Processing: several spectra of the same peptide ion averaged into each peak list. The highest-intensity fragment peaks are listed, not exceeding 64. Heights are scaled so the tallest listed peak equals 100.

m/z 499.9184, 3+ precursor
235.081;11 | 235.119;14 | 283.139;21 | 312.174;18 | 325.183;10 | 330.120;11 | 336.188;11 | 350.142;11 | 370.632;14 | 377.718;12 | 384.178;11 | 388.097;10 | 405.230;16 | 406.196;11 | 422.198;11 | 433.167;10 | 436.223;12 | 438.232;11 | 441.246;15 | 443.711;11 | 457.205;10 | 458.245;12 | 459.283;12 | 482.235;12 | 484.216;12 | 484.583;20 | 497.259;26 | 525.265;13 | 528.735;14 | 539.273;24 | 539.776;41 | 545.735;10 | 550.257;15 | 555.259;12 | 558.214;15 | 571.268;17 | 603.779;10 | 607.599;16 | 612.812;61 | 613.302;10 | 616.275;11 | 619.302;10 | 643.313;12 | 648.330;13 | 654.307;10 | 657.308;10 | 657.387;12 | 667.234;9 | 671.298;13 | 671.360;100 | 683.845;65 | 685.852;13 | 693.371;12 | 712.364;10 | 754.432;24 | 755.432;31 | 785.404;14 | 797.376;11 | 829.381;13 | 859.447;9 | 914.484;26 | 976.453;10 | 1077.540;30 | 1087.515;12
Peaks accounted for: 459.283 is y5; 671.360 is y7; 336.188 is y7(2+); 914.484 is y9; 1077.540 is y10; 539.273 is y10(2+); 612.812 is y11(2+); 648.330 is y12(2+); 683.845 is y13(2+); 525.265 is int(PDAAGL)
Likeliest peptide: MAAFYDKPDAAGLK
Estimated confidence: 99%
PTMs: none
Molecular formula: C68H104N16O20S
Matched intensity: 33%

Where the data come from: Biological source: Zea mays. The experiment used CID for fragmentation.